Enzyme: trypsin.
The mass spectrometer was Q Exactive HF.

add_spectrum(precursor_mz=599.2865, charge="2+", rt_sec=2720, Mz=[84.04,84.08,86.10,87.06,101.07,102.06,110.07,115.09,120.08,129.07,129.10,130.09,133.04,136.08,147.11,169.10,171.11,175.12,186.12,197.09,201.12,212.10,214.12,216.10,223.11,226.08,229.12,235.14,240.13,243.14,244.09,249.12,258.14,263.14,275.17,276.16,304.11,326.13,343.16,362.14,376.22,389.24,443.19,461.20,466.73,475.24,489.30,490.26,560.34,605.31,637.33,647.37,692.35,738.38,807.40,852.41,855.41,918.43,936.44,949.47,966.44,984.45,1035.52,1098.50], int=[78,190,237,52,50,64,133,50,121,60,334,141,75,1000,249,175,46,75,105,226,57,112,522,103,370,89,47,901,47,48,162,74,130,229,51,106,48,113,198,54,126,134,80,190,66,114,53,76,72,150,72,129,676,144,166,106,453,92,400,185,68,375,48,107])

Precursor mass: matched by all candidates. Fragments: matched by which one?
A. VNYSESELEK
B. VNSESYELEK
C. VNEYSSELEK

Candidate C, VNEYSSELEK. Compare the matched b and y ions: 7 for A, 6 for B and 10 for C.

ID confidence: 99%
Marked peaks: 84.04 (immonium E-H2O), 84.08 (immonium K-NH3), 86.10 (immonium L/I), 87.06 (immonium N), 102.06 (immonium E), 129.10 (y1-H2O), 130.09 (y1-NH3), 136.08 (immonium Y), 147.11 (y1), 186.12 (a2), 197.09 (b2-NH3), 214.12 (b2), 216.10 (int. NE-CO), 226.08 (int. NE-H2O), 243.14 (int. EL), 244.09 (int. NE), 258.14 (y2-H2O), 276.16 (y2), 304.11 (int. SSE), 326.13 (b3-NH3), 343.16 (b3), 389.24 (y3), 605.31 (y5), 692.35 (y6), 855.41 (y7), 966.44 (y8-H2O), 984.45 (y8), 1098.50 (y9)